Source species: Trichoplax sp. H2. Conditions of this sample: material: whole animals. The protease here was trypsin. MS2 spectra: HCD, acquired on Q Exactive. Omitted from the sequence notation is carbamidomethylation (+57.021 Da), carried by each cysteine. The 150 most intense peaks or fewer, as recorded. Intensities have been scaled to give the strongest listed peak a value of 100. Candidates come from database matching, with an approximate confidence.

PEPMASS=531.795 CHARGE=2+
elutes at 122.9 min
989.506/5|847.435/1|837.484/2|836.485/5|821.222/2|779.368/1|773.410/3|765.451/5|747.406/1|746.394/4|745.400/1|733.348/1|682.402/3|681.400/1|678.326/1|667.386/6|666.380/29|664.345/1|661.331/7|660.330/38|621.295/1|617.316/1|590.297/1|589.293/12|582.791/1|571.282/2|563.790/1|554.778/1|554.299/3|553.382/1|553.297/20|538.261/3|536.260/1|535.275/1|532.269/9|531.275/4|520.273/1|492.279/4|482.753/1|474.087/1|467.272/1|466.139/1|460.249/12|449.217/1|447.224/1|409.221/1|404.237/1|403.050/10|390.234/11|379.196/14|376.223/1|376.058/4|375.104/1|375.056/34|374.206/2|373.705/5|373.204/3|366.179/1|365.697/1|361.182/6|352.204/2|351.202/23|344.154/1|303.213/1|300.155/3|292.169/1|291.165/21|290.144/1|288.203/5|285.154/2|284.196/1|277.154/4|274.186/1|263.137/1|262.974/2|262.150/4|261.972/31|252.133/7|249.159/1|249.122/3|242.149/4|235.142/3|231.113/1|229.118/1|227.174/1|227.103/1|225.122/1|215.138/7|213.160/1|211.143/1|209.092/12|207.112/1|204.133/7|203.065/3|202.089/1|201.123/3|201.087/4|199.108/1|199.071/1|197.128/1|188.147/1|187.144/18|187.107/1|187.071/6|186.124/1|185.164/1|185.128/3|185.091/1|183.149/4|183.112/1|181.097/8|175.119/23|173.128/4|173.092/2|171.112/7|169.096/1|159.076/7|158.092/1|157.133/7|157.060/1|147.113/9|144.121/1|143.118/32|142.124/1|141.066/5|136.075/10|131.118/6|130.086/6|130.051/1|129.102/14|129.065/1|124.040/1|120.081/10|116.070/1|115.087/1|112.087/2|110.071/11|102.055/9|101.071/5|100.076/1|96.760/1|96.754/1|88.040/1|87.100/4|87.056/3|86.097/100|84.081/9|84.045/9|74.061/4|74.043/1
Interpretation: EPAVLYVSGK
Match probability: 0.99
Other possibilities: none
Modifications: none; Chemical formula: C49H79N11O15; Share of listed intensity explained: 39%; Bond coverage: 9 of 9; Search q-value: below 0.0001; Precursor neutral mass: 1061.575 Da; Order not fixed by the main ion series: none
Labelled peaks:
- y1 +K, 147.113
- y2 +G, 204.133
- y3 +S, 291.165
- y4 +V, 390.234
- y5 +Y, 553.297
- y5^2, 277.154
- y6 +L, 666.380
- y7 +V, 765.451
- y8 +A, 836.485
- y9^2 +P, 467.272
- b2 +EP, 227.103
- y1-H2O, 129.102
- y1-NH3, 130.086
- y2-H2O, 186.124
- y2-NH3, 187.107
- y4-NH3, 373.204
- b2-H2O, 209.092
- b4-H2O, 379.196
- b5-H2O, 492.279
- a1, 102.055
- a2, 199.108
- internal AVL, 284.196
- internal VLY, 376.223
- immonium E-H2O, 84.045
- immonium K-NH3, 84.081
- immonium L/I, 86.097
- immonium Y, 136.075
- immonium L/I iso1, 87.100
- y3 iso1, 292.169
- y5 iso1, 554.299
- y6 iso1, 667.386
- y8 iso1, 837.484